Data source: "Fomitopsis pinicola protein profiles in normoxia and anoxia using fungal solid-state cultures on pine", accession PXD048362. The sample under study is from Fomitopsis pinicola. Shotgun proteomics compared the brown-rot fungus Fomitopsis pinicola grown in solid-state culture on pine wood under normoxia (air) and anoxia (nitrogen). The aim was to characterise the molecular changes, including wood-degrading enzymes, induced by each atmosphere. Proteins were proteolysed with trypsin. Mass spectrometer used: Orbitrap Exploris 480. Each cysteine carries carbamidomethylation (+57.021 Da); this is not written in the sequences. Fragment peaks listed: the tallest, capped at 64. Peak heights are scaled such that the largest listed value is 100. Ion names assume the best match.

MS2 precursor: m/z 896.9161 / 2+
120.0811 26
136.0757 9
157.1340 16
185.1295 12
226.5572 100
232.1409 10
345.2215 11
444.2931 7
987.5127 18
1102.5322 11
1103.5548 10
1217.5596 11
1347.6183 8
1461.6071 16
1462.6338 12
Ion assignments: [(120.0811, "immonium F"), (157.1340, "a2"), (185.1295, "b2"), (232.1409, "y2"), (345.2215, "y3"), (444.2931, "y4"), (987.5127, "y9"), (1102.5322, "y10"), (1217.5596, "y11"), (1461.6071, "y13")]
What it could be:
- ALFDEDDGEDEIVLGR (prob. 99%)
Mods: none
Mass error: +0.8 ppm
Intensity explained: 49%
Bond coverage: 8 of 15
Precursor neutral mass: 1791.818 Da
Order not shown by the fragments: A1-L2, D4-E5, G8-I12, G15-R16